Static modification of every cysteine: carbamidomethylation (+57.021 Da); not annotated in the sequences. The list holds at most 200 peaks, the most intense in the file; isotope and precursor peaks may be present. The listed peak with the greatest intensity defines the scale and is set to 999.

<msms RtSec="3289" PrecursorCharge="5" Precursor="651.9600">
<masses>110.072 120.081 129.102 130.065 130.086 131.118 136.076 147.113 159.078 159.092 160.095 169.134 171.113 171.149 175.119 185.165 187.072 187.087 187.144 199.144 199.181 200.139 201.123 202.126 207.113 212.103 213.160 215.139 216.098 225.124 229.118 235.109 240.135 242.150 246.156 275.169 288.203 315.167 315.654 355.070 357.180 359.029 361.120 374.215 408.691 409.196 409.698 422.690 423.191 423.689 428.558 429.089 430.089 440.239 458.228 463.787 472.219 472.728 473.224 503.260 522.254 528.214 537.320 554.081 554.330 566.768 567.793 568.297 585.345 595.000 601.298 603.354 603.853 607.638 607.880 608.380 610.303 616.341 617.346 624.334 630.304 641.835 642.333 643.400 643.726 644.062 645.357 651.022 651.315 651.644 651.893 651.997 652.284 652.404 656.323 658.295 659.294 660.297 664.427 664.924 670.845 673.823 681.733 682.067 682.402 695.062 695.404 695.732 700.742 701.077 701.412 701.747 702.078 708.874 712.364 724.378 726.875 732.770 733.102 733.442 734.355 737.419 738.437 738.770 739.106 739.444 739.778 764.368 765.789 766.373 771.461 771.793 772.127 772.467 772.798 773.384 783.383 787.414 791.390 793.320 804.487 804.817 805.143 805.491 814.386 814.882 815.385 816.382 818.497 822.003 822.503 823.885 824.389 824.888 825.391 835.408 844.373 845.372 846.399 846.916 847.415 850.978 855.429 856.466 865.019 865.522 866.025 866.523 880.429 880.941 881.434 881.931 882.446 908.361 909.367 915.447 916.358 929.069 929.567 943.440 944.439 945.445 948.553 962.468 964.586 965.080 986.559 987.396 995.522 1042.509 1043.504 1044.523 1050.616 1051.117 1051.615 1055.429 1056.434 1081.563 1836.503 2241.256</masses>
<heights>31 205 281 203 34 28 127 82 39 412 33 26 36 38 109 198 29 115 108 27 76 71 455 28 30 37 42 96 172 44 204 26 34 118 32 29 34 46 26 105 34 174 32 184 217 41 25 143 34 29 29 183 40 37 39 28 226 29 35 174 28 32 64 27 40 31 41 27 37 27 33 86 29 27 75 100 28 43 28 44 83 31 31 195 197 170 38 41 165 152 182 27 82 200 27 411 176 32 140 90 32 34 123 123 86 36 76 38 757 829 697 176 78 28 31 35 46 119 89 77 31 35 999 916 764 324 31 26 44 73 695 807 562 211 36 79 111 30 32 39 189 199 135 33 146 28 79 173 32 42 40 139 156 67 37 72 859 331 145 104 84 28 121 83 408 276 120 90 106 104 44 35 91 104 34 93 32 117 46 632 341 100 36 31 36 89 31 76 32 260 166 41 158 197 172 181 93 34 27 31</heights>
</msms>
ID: REEGWWVVIGDAKSNSLISIKRLTLQQK selected as M+1
Confidence: 0.90
Runners-up: n/a
Matched intensity: 66%; Backbone bonds with an ion: 14 of 27; Neutral mass: 3254.764 Da (M+1 peak); Stretches of unproven order: R1-G4, S14-L17, S19-Q26
Fragment annotation: 147.113 [y1], 275.169 [y2], 607.880 [y10^2+], 664.427 [y11^2+], 865.019 [y15^2+], 929.069 [y16^2+], 964.586 [y17^2+], 643.400 [y17^3+], 681.733 [y18^3+], 1050.616 [y19^2+], 700.742 [y19^3+], 738.437 [y20^3+], 771.461 [y21^3+], 804.487 [y22^3+], 472.219 [b4], 658.295 [b5], 844.373 [b6], 422.690 [b6^2+], 943.440 [b7], 1042.509 [b8], 129.102 [y1-H2O], 130.086 [y1-NH3], 855.429 [b15-H2O^2+], 816.382 [a6], 915.447 [a7], 159.078 [internal-EG-CO], 171.113 [internal-IG], 171.149 [internal-VV-CO], 185.165 [internal-VI-CO], 187.072 [internal-EG], 187.144 [internal-LT-CO], 199.144 [internal-VV], 200.139 [internal-AK], 201.123 [internal-SL], 213.160 [internal-VI], 215.139 [internal-LT], 242.150 [internal-LQ], 315.167 [internal-DAK], 159.092 [imm W], 160.095 [imm W 13C], 202.126 [internal-SL 13C], 423.191 [b6^2+ 13C], 423.689 [b6^2+ 13C2], 473.224 [b4 13C], 608.380 [y10^2+ 13C], 659.294 [b5 13C], 660.297 [b5 13C2], 664.924 [y11^2+ 13C], 682.067 [y18^3+ 13C], 682.402 [y18^3+ 13C2], 701.077 [y19^3+ 13C], 701.412 [y19^3+ 13C2], 701.747 [y19^3+ 13C3], 738.770 [y20^3+ 13C], 739.106 [y20^3+ 13C2], 739.444 [y20^3+ 13C3], 771.793 [y21^3+ 13C], 772.127 [y21^3+ 13C2], 772.467 [y21^3+ 13C3], 804.817 [y22^3+ 13C], 845.372 [b6 13C], 865.522 [y15^2+ 13C], 866.025 [y15^2+ 13C2], 866.523 [y15^2+ 13C3], 929.567 [y16^2+ 13C], 944.439 [b7 13C], 945.445 [b7 13C2], 965.080 [y17^2+ 13C], 1043.504 [b8 13C], 1051.117 [y19^2+ 13C], 1051.615 [y19^2+ 13C2]

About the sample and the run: Sample species: Homo sapiens. Enzyme used for proteolysis: trypsin. Precursor fragmentation: HCD.